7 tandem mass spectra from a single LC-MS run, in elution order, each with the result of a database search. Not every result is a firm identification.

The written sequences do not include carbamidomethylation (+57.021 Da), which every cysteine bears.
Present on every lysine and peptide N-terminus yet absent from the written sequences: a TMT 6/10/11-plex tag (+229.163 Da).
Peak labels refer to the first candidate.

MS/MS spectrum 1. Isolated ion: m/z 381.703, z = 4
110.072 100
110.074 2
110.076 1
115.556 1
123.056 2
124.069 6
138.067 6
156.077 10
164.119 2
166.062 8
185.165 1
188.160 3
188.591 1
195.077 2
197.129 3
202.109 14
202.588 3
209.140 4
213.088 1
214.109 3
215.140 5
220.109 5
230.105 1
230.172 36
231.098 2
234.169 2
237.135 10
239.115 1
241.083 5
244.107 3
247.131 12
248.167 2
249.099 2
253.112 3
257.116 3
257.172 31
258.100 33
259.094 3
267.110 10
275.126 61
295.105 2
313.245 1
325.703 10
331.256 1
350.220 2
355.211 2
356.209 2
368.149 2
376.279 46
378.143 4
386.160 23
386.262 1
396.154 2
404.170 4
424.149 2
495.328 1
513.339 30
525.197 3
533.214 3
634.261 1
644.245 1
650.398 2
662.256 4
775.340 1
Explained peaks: no assignments
Top candidate: unidentified

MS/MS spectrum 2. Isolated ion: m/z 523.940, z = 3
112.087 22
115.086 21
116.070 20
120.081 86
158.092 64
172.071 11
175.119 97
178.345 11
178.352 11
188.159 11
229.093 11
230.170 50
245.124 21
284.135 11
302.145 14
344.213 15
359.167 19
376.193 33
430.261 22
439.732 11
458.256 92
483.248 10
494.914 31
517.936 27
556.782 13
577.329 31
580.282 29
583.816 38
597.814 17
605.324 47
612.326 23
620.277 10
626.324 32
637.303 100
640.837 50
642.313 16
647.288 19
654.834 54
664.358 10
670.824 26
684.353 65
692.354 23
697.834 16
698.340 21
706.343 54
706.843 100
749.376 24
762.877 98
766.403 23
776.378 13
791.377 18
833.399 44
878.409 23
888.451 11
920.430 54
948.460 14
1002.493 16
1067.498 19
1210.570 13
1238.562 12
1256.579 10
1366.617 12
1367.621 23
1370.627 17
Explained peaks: no assignments
Top candidate: unidentified

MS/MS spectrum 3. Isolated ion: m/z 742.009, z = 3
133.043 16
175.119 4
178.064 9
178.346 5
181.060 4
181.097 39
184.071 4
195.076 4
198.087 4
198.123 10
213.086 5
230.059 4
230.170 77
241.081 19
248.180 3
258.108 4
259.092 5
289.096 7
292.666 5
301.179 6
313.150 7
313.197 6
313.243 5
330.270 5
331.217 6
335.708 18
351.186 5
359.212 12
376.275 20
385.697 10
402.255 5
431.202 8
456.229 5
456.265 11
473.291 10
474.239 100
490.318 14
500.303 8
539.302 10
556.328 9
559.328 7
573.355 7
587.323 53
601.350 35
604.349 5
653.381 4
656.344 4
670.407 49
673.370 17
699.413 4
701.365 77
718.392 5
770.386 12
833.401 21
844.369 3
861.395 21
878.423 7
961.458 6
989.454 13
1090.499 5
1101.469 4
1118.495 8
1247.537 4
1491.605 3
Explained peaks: no assignments
Top candidate: unassigned

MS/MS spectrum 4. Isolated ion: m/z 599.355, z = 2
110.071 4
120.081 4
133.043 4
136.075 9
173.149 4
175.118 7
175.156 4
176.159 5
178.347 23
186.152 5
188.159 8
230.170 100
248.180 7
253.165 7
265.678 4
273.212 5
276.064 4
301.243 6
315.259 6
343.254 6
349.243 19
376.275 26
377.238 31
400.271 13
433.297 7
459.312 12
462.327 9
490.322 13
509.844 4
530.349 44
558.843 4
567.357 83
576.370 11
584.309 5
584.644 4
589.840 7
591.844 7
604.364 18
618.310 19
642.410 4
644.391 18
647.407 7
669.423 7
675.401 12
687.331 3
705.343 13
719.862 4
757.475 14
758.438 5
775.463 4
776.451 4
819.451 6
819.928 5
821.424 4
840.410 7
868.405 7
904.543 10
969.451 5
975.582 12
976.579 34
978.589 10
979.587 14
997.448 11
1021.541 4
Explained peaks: no assignments
Top candidate: no confident match
Some peaks fit a peptide that may have been co-isolated: LCDSYEIRPGK, 3+, precursor 599.33. Ions: y1 376.28, y2 433.30, y3 530.35, b3 618.31, b4 705.34, b5 868.41, b6 997.45

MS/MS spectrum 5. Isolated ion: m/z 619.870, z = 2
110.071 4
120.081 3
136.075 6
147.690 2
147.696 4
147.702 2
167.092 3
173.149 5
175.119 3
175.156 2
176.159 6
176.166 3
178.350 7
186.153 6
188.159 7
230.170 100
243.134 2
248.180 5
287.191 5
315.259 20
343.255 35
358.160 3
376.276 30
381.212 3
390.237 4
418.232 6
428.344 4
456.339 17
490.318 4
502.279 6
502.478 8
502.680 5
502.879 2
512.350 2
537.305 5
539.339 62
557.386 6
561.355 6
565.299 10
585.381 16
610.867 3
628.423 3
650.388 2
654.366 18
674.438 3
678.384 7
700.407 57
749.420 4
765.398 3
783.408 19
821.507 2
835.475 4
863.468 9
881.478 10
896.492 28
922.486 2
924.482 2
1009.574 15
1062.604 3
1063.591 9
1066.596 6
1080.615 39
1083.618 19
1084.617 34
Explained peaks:
mz,ion
120.08,immonium F
230.17,tag ion
287.19,b1
376.28,y1
390.24,a2
418.23,b2
490.32,y2
537.31,a3
561.36,y3
565.30,b3
610.87,prec-18^2
650.39,a4
674.44,y4
678.38,b4
749.42,b5
821.51,y5
863.47,b6
Top candidate: GMFLANK
Chance of being right: 90%

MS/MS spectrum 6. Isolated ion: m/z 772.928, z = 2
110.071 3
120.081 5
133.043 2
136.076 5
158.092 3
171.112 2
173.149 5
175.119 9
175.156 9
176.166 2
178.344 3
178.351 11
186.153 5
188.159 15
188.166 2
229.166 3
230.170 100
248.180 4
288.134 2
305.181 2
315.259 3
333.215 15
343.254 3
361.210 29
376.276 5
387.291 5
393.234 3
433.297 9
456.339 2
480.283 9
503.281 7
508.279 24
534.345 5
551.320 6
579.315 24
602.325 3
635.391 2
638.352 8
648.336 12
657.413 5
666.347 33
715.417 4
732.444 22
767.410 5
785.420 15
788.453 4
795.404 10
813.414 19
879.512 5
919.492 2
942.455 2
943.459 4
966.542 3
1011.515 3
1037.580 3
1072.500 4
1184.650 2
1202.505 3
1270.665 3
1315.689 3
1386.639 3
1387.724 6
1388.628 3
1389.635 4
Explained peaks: no assignments
Top candidate: no peptide assigned

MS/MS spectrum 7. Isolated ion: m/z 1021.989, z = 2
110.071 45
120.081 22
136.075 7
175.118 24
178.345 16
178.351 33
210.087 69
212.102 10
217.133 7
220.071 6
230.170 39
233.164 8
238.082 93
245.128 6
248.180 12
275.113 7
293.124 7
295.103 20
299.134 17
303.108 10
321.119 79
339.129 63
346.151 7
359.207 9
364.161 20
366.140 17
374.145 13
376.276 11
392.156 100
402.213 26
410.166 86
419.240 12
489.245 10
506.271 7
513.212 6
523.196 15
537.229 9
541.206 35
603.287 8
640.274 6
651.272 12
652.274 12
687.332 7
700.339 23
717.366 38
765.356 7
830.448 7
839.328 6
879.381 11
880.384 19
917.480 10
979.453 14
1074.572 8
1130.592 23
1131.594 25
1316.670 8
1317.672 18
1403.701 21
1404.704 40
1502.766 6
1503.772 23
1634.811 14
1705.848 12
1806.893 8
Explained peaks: no assignments
Top candidate: no confident match

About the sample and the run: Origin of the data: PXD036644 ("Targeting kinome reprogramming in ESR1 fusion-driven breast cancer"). The study covers Homo sapiens and Mus musculus. Sample details: material: patient-derived xenograft tumor; clinical group: ER-positive breast cancer; fraction: 04. Enzyme: trypsin. Instrument = LTQ Orbitrap; fragmentation = HCD.